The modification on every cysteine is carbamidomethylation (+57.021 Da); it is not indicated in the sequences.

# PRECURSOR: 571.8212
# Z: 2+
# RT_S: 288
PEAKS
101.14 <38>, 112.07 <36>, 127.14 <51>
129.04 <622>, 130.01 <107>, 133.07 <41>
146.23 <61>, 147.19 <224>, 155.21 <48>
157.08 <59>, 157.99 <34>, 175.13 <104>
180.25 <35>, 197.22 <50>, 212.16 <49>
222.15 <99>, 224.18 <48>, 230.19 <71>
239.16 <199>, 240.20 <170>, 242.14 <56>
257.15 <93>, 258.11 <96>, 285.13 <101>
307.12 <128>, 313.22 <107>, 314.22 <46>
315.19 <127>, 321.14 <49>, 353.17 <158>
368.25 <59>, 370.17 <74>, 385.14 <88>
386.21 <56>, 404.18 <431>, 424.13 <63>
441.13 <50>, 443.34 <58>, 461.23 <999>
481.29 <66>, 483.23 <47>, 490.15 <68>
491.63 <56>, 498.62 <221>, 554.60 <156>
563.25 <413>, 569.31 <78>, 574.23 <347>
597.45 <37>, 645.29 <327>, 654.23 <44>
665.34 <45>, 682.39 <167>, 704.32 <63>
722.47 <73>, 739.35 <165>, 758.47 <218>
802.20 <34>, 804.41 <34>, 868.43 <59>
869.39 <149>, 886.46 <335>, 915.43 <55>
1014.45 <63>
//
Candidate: KQQLAIGPCK 99%
Theoretical neutral mass: 1141.6278 Da; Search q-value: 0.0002; Observed mass: 1141.628 Da
Assignments:
147.19	y1
307.12	y2
404.18	y3
461.23	y4
574.23	y5
645.29	y6
758.47	y7
886.46	y8
1014.45	y9
257.15	b2
385.14	b3
569.31	b5
285.13	b5++
682.39	b6
739.35	b7
129.04	y1-H2O
868.43	y8-H2O
869.39	y8-NH3
239.16	b2-H2O
368.25	b3-NH3
481.29	b4-NH3
665.34	b6-NH3
722.47	b7-NH3
101.14	a1
563.25	parent-H2O++

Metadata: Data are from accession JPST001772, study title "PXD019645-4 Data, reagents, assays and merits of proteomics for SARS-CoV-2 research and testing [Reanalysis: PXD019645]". The proteins were cleaved with trypsin. Run on Orbitrap Fusion Lumos. Fragment masses are of low resolution, good to about 0.5 m/z.